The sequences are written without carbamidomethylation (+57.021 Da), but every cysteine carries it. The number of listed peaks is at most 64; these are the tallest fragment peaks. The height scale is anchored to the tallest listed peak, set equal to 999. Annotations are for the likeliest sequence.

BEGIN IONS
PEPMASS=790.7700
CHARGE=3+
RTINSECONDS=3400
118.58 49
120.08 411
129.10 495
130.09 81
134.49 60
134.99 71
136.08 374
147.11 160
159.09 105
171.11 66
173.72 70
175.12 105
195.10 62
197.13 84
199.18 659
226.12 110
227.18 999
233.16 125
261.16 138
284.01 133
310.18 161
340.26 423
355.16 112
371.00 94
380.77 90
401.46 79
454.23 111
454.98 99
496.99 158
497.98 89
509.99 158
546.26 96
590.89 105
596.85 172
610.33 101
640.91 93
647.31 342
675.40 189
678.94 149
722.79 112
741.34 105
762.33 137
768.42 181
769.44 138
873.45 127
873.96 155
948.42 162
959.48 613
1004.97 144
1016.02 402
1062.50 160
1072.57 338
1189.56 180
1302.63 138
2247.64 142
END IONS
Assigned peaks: 175.12 is y1 | 546.26 is y5 | 647.31 is y6 | 762.33 is y7 | 948.42 is y8 | 1189.56 is y10 | 1302.63 is y11 | 873.45 is y15²⁺ | 959.48 is y17²⁺ | 1016.02 is y18²⁺ | 1072.57 is y19²⁺ | 227.18 is b2 | 340.26 is b3 | 199.18 is a2 | 171.11 is internal-LG | 159.09 is immonium W | 873.96 is y15²⁺ M+1
Interpretation: IIILGDTTLKLQIWDTGGQER
Probability: 0.99
Mods: none
Calculated monoisotopic mass: 2369.2955 Da
Mass error: -3.1 ppm
Intensity explained: 48%
Protein match: Ras-related protein Rab-7b (RAB7B, Q96AH8)
Observed mass: 2369.288 Da
Order not fixed by the main ion series: G5-D6, T7-K10, Q12-I13, G17-E20

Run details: Taxon: Homo sapiens. For digestion, trypsin was used. Fragmentation: HCD.